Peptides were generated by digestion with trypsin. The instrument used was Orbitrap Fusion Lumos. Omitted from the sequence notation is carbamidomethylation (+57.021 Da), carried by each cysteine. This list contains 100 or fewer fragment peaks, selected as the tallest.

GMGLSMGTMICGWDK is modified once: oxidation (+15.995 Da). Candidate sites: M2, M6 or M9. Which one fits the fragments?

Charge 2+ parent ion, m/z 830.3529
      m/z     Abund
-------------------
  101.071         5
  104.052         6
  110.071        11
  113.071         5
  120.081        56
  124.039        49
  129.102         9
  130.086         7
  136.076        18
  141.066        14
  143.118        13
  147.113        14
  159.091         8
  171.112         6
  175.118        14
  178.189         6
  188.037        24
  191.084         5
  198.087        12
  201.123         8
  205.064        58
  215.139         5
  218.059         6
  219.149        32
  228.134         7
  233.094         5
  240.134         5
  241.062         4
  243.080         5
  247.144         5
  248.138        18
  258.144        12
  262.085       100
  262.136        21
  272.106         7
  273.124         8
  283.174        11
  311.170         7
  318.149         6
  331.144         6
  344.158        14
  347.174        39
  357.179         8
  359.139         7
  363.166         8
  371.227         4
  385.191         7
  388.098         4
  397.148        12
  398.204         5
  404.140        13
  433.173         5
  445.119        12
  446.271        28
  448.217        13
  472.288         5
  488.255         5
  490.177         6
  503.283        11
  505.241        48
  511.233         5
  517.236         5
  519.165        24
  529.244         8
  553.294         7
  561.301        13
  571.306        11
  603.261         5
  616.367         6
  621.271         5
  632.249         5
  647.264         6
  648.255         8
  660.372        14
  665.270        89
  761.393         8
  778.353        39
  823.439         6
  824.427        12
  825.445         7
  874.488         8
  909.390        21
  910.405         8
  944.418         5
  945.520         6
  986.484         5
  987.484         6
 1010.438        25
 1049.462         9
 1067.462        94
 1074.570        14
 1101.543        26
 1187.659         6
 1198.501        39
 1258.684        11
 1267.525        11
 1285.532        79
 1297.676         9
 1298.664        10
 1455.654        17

The modified residue is M2: GM(+15.99)GLSMGTMICGWDK. M2 accounts for b(2) at 205.064, b(3) at 262.085 and y(11) at 1285.532, which M6 cannot do. Localization to M2 is in line with b(3) at 262.085, y(9) at 1067.462 and y(11) at 1285.532; localization to M9 is not.

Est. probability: 0.99
Fragment ions: {"b(3)": 262.085, "y(9)": 1067.462, "y(5)": 665.270, "y(11)": 1285.532, "b(2)": 205.064, "y(4)": 505.241, "y(6)": 778.353, "y(10)": 1198.501, "y(8)": 1010.438, "int(CGWD)": 519.165, "y(2)": 262.136, "y(7)": 909.390, "y(13)": 1455.654, "y(1)": 147.113, "b(2)-CH4SO": 141.066, "int(CGW)": 404.140, "y(3)": 448.217, "int(GL-CO)": 143.118, "b(3)-CH4SO": 198.087, "int(GLS)": 258.144, "y(11)-H2O": 1267.525, "y(9)-H2O": 1049.462, "y(1)-H2O": 129.102, "imm W": 159.091, "b(6)-CH4SO": 529.244, "int(LS)": 201.123, "y(1)-NH3": 130.086, "b(4)-CH4SO": 311.170, "imm M": 104.052, "int(M(+15.99)GL)": 318.149, "int(CG)": 218.059, "int(GL)": 171.112, "int(ICG)": 331.144, "y(5)-H2O": 647.264, "b(5)-CH4SO": 398.204, "b(7)-H2O": 632.249, "int(GLS-H2O)": 240.134, "int(TM)": 233.094}